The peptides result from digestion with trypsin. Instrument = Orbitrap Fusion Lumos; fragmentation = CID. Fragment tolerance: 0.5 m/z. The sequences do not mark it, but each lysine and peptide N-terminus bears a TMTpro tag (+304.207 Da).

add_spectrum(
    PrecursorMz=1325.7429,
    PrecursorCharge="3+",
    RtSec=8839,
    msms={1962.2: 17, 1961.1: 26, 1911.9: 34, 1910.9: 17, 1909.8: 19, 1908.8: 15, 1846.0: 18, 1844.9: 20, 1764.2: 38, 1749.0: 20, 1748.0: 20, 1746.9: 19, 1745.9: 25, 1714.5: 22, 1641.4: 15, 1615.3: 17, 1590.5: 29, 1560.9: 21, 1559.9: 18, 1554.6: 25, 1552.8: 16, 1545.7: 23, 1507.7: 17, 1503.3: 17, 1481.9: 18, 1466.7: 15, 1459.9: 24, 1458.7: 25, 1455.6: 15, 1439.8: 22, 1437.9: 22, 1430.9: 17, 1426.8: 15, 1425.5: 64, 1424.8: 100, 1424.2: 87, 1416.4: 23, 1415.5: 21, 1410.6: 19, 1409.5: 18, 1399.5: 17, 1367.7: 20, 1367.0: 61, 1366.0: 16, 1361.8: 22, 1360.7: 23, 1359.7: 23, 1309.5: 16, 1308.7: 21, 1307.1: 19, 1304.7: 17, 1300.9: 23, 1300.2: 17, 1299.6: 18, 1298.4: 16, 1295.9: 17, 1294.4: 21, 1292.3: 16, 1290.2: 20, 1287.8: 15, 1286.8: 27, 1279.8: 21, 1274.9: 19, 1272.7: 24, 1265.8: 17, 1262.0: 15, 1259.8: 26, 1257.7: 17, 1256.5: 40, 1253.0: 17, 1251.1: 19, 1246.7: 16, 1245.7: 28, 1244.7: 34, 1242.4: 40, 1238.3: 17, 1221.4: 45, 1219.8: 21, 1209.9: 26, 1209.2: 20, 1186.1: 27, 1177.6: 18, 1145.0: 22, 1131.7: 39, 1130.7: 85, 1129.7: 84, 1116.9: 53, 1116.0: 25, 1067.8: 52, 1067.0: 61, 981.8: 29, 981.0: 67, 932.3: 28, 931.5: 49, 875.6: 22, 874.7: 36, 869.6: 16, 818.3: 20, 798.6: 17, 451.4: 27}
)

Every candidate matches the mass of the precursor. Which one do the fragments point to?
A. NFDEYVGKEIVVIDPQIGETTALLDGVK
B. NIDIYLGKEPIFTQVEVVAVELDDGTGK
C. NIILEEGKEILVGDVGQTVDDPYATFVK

C. Ion types: b and y; matched: 7 for A, 4 for B and 20 for C.

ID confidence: secure
Interpreted peaks: {"451.4": "y1", "798.6": "y4", "869.6": "y5", "874.7": "b10++", "931.5": "b11++", "981.0": "b12++", "1067.0": "b14++", "1129.7": "y7", "1145.0": "b16++", "1209.2": "b17++", "1244.7": "y8", "1245.7": "y8 isotope", "1359.7": "y9", "1360.7": "y9 isotope", "1424.2": "b21++", "1458.7": "y10", "1559.9": "y11", "1560.9": "y11 isotope"}